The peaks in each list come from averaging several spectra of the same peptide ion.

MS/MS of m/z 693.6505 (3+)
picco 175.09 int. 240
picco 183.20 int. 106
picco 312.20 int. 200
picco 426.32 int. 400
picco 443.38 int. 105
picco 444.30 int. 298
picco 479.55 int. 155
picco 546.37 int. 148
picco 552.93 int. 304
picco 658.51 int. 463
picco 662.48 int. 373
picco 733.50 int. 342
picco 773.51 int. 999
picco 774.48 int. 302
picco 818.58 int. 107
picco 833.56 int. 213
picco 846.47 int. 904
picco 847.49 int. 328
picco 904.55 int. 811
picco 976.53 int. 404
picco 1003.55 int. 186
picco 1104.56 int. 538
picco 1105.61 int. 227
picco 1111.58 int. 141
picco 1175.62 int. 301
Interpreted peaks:
* 444.30 = y4
* 658.51 = y6 +LT
* 773.51 = y7 +D
* 904.55 = y8 +M
* 846.47 = b7
* 1175.62 = b10 +EEA
* 818.58 = b14^2
* 426.32 = y4-18
* 479.55 = y9-18^2 or b8-18^2
* 552.93 = b9^2 or y10^2
* 1104.56 = b9 or y10
* 774.48 = y7 M+1
* 847.49 = b7 M+1
Likeliest peptide: RM[Oxidation]ENLGEEEAMDLTEPAK [90%]
Chemical formula: C84H139N23O34S2
Calculated mass: 2077.9296 Da
Intensity explained: 69%
Stretches of unproven order: R1-E7, E8-A10, L13-T14, E15-K18

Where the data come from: The sample is from Zea mays. How were the ions fragmented? By HCD. Expect fragment mass errors of up to 0.5 m/z.